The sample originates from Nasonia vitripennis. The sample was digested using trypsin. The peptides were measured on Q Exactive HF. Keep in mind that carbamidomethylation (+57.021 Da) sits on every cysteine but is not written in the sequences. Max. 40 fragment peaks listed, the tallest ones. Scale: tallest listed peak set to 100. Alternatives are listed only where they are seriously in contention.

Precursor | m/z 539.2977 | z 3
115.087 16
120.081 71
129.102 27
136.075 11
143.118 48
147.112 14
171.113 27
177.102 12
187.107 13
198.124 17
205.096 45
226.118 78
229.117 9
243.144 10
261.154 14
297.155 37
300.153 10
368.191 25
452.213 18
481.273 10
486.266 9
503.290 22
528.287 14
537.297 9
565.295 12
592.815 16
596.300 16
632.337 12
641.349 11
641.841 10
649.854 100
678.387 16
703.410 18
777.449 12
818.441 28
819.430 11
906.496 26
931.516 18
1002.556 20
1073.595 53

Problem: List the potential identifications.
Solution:
1) FGIPQAAIDSINKNK (firm, 99%)

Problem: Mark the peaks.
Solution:
120.081,F immonium
129.102,y1-H2O
147.112,y1
177.102,a2
198.124,int PQ-CO
205.096,b2
226.118,int PQ
229.117,int ID
243.144,y2-H2O
261.154,y2
297.155,int PQA
368.191,int PQAA
481.273,int PQAAI
486.266,y4-NH3
503.290,y4
528.287,y10-H2O^2
537.297,y10^2
592.815,y11-NH3^2
596.300,int PQAAID
641.349,y12-NH3^2
649.854,y12^2
703.410,y6
818.441,y7
931.516,y8
1002.556,y9
1073.595,y10
Another precursor seems to contribute: AVEVLISMSK, charge 2, m/z 538.80; its peaks: b2 171.113, b3 300.153, y4 452.213, y6 678.387, y7 777.449, y8 906.496